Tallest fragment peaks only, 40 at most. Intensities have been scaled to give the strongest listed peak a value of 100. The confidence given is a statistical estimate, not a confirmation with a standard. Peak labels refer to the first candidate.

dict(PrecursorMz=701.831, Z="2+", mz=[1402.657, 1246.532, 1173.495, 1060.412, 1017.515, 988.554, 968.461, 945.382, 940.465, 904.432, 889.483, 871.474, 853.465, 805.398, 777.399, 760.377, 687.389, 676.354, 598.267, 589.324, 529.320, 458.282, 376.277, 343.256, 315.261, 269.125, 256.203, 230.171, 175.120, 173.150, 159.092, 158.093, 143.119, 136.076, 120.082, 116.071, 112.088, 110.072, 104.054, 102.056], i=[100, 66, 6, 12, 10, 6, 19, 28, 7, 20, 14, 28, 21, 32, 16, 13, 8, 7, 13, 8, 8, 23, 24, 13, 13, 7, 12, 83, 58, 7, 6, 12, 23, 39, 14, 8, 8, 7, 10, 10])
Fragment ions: [(1402.657, "precursor+"), (230.171, "tag ion"), (175.120, "y1+"), (136.076, "imm Y"), (805.398, "b5+"), (945.382, "y7+"), (458.282, "b2+"), (968.461, "b6+"), (777.399, "a5+"), (343.256, "b1+"), (315.261, "a1+"), (598.267, "y4+"), (1060.412, "y8+"), (158.093, "y1-NH3+"), (102.056, "imm E"), (104.054, "imm M"), (589.324, "b3+"), (112.088, "imm R-NH3"), (676.354, "b4+"), (940.465, "a6+")]
Proposed sequence: [TMT6plex]-IDMSEYMER
Probability correct: 99%
Mods: a TMT 6/10/11-plex tag on the N-terminus; Elemental formula: C56[13C]4H96N13[15N]O20S2; Share of listed intensity explained: 62%; Protein: ATP-dependent Clp protease ATP-binding subunit (clpC2, Q0K1F3); Taxon: Cupriavidus necator; Measured neutral mass: 1401.647 Da; Residues whose order the peaks leave open: M7-E8

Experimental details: The analysed material came from Cupriavidus necator H16. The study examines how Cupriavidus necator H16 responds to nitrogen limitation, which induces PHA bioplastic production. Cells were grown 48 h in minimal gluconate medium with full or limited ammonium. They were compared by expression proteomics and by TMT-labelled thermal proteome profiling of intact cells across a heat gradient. enzyme=trypsin. Instrument of acquisition: Q Exactive. Note that fragments of known charge are reported as if singly charged.